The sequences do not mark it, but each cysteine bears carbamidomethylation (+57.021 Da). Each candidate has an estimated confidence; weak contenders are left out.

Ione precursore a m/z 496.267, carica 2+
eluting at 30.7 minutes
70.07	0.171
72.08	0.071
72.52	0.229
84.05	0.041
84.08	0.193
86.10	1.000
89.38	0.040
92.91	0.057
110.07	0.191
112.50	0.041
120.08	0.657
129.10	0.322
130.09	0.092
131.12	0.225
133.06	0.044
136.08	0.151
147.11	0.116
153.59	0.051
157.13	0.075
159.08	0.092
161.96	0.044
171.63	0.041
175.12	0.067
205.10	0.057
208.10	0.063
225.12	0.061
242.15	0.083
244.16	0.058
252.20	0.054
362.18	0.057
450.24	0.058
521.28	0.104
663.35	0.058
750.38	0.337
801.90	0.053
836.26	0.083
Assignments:
84.05,imm. Q-NH3
86.10,imm. L/I
120.08,imm. F
159.08,int SA
175.12,y1
205.10,int FG
225.12,b2-NH3
242.15,b2
362.18,y3-NH3
450.24,y4
521.28,y5
663.35,y7
750.38,y8
Possible identities: {"LQSAAAAFGR": "secure, 99%"}
Modified residues: none
Chemical formula: C43H70N14O13
Calculated mass: 990.5247 Da
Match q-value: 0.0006
From protein: histidine kinase (NITMOv2_4036, A0A0K2GHJ7)
Position in protein: 219-228
Residues the ladder does not order: L1-Q2, A7-G9

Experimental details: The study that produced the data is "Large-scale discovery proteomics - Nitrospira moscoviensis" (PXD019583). Source organism: Nitrospira moscoviensis. Experimental condition: run type: fraction series; strain: M-1; genome: NZ_CP011801.1; material: cells; medium: NOB mineral salts medium with nitrite; setting: membrane bioreactor, steady state; extract: soluble protein fraction, high pH reversed-phase fractionated; fraction: high pH fraction 5. Digestion was done with trypsin. Spectrometer: Q Exactive.